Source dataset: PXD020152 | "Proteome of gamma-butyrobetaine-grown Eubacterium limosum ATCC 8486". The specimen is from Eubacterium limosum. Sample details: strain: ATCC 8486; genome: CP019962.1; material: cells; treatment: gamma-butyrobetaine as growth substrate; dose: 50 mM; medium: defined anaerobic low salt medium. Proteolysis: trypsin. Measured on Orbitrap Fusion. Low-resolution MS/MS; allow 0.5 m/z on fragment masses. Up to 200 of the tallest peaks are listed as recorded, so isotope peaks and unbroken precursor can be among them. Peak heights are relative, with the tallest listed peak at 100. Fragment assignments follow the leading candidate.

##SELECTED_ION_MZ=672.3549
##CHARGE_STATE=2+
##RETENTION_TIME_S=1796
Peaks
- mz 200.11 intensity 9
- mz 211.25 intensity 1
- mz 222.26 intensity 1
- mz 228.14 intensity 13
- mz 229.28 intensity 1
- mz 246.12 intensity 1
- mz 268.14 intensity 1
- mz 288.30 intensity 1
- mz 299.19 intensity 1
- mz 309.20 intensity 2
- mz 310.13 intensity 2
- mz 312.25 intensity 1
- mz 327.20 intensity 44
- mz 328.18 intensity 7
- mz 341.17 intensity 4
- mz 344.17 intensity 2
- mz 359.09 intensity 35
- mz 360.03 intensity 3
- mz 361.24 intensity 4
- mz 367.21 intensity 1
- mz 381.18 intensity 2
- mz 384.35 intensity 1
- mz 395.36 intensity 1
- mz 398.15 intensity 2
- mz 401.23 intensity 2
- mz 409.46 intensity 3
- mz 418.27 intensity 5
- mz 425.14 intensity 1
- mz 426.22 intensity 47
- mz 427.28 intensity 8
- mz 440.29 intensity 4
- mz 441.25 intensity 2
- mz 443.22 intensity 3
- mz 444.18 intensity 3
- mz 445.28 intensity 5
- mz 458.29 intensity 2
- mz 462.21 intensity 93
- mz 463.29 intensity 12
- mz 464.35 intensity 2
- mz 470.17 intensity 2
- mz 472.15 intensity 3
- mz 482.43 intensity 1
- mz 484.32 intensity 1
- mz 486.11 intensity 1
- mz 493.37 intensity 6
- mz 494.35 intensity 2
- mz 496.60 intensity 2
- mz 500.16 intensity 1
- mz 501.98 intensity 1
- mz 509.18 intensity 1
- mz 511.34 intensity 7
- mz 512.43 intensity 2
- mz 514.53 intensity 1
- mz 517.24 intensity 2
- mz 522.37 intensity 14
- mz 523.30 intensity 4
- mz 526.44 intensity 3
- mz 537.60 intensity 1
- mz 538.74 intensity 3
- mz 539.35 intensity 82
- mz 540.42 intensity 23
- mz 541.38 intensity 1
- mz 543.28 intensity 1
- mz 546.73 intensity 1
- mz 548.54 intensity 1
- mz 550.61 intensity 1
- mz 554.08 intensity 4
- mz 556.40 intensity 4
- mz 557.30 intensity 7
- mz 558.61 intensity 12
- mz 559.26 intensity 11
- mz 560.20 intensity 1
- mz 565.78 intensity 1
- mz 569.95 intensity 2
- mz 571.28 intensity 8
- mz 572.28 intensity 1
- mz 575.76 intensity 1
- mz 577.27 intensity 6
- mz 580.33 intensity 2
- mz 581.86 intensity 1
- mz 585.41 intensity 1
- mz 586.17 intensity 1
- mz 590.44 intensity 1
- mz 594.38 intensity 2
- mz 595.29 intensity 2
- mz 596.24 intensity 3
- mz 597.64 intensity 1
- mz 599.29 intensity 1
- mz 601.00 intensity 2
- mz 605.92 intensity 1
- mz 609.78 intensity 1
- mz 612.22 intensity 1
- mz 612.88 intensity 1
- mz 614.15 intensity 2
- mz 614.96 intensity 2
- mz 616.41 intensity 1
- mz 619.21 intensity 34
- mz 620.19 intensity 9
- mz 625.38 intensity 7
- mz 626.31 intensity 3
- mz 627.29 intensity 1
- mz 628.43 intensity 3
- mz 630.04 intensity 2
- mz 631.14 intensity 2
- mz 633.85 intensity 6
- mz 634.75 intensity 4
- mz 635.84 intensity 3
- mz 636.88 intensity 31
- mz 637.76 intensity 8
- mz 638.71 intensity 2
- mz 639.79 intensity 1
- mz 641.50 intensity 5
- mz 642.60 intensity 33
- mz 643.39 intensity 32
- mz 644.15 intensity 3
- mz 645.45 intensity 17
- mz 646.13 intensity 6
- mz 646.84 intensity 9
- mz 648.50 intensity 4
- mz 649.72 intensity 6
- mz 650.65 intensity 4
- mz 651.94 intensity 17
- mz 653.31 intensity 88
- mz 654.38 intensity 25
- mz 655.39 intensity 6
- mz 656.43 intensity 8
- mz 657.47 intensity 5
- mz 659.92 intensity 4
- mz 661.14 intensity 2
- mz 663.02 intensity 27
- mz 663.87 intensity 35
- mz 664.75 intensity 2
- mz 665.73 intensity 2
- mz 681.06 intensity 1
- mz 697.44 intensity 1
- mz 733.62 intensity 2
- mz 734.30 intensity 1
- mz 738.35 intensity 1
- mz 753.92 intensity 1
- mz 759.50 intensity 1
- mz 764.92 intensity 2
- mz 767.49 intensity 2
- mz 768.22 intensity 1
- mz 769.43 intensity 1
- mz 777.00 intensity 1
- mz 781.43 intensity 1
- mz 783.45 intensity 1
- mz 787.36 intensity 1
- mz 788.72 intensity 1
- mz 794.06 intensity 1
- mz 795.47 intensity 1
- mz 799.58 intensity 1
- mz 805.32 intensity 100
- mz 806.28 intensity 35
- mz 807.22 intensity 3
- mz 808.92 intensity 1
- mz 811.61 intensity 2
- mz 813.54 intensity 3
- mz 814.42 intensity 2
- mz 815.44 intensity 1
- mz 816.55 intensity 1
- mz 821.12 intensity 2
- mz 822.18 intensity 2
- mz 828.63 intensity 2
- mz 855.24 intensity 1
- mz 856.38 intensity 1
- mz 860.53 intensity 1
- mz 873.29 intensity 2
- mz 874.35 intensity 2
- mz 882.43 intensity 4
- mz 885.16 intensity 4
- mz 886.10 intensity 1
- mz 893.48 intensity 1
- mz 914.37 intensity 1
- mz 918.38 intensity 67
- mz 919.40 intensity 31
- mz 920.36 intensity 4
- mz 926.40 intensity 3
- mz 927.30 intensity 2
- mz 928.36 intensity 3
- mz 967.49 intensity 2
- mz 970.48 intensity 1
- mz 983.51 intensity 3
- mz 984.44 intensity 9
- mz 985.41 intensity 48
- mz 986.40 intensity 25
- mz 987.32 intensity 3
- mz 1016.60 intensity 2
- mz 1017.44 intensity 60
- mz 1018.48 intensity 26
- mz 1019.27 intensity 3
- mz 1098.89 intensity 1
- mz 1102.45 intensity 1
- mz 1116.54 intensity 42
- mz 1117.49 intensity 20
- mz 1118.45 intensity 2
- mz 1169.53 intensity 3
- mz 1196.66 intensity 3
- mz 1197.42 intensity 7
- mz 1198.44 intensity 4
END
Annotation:
361.24,y3 +GER
462.21,y4 +T
577.27,y5 +D
805.32,y7 +MP
918.38,y8 +L
1017.44,y9 +V
1116.54,y10 +V
228.14,b2 +NI
327.20,b3 +V
426.22,b4 +V
539.35,b5 +L
882.43,b8 +MPD
983.51,b9 +T
1169.53,b11 +GE
444.18,y4-H2O
309.20,b3-H2O
522.37,b5-NH3
653.31,b6-NH3
200.11,a2
511.34,a5
559.26,y5-H2O or y10^2+
427.28,b4 iso1
463.29,y4 iso1
523.30,b5-NH3 iso1
540.42,b5 iso1
654.38,b6-NH3 iso1
806.28,y7 iso1
919.40,y8 iso1
1018.48,y9 iso1
1117.49,y10 iso1
Peptide matches:
#1 NIVVLMPDTGER 99%
Modified residues: none
Chemical formula: C57H98N16O19S
Theoretical neutral mass: 1342.6915 Da
Mass error: +2.8 ppm
Matched intensity: 55%
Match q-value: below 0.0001
Precursor neutral mass: 1342.695 Da
Order not fixed by the main ion series: N1-I2, M6-P7, G10-E11